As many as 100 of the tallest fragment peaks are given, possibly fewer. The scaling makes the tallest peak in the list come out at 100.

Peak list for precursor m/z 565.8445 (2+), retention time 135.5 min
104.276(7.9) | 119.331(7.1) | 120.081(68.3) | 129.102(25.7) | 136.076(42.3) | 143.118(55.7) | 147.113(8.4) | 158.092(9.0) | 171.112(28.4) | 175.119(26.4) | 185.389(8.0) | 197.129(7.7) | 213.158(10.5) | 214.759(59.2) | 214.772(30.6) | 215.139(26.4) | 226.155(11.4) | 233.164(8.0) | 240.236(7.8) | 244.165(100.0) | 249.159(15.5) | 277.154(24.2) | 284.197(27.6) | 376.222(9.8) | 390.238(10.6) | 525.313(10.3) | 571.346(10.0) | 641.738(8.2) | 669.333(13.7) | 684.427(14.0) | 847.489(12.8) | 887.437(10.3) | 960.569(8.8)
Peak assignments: 244.165 is y(2)+; 143.118 is a(2)+; 136.076 is imm(Y); 171.112 is b(2)+; 284.197 is b(3)+; 129.102 is y(1)-H2O+; 277.154 is internal-LY; 249.159 is internal-LY-CO; 684.427 is y(6)+; 847.489 is y(7)+; 226.155 is y(2)-H2O+; 390.238 is internal-ILY; 213.158 is internal-LV; 571.346 is y(5)+; 376.222 is internal-YLV; 960.569 is y(8)+; 147.113 is y(1)+
Leading candidate: GILYLVIDPK
Reliability: secure
Mods: none | Molecular formula: C55H91N11O14 | Monoisotopic mass: 1129.6747 Da | Error: -0.2 ppm | Intensity explained: 57% | Bonds covered: 6 of 9 | From protein: DUF3108 domain-containing protein (NAMH_0058, B9L793) | Neutral mass: 1129.674 Da

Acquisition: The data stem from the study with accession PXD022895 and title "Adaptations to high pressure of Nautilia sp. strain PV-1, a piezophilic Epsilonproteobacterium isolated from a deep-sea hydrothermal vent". Sample species: Nautilia sp. PV-1. Conditions of this sample: strain: PV-1; material: cells; genome: NZ_CP026530. The protease here was trypsin. Analysis was carried out on Q Exactive HF.